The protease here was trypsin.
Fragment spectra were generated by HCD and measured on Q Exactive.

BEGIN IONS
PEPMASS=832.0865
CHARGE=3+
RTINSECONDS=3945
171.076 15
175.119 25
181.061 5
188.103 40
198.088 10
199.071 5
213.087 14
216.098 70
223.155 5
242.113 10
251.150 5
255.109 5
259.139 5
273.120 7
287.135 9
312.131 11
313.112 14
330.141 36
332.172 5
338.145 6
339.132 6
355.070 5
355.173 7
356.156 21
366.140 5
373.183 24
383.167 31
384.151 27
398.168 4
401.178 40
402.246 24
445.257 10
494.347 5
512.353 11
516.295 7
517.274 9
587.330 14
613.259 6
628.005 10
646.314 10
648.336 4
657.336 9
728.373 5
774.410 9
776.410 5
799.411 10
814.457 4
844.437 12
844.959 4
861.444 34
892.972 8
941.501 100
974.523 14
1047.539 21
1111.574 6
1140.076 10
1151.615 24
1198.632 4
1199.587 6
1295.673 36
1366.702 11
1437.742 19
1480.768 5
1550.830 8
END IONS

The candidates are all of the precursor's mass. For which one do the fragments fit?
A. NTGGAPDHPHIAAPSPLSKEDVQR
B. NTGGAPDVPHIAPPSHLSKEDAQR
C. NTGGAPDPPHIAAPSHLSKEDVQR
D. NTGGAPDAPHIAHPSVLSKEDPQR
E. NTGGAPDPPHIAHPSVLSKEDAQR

It is C, NTGGAPDPPHIAAPSHLSKEDVQR. b and y ions matched: 17 for A, 10 for B, 26 for C, 10 for D and 15 for E.

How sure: 99%
Fragment assignments: 175.119 -> y1; 188.103 -> a2; 198.088 -> b2-18; 199.071 -> b2-17; 213.087 -> internal PD; 216.098 -> b2; 223.155 -> internal HI-28; 251.150 -> internal HI; 255.109 -> b3-18; 259.139 -> y4^2; 273.120 -> b3; 287.135 -> internal TGGA; 312.131 -> b4-18; 313.112 -> b4-17; 330.141 -> b4; 332.172 -> internal PPH; 373.183 -> a5; 383.167 -> b5-18; 384.151 -> b5-17; 401.178 -> b5; 402.246 -> y3; 445.257 -> internal PPHI; 516.295 -> internal PPHIA; 517.274 -> y4; 587.330 -> internal PPHIAA; 613.259 -> b7; 646.314 -> y5; 648.336 -> y11^2; 657.336 -> internal PDPPHI; 774.410 -> y6; 844.437 -> y15^2; 861.444 -> y7; 892.972 -> y16^2; 941.501 -> y17^2; 974.523 -> y8; 1047.539 -> y19^2; 1111.574 -> y9; 1140.076 -> y22^2; 1198.632 -> y10; 1199.587 -> b13; 1295.673 -> y11; 1366.702 -> y12; 1437.742 -> y13; 1550.830 -> y14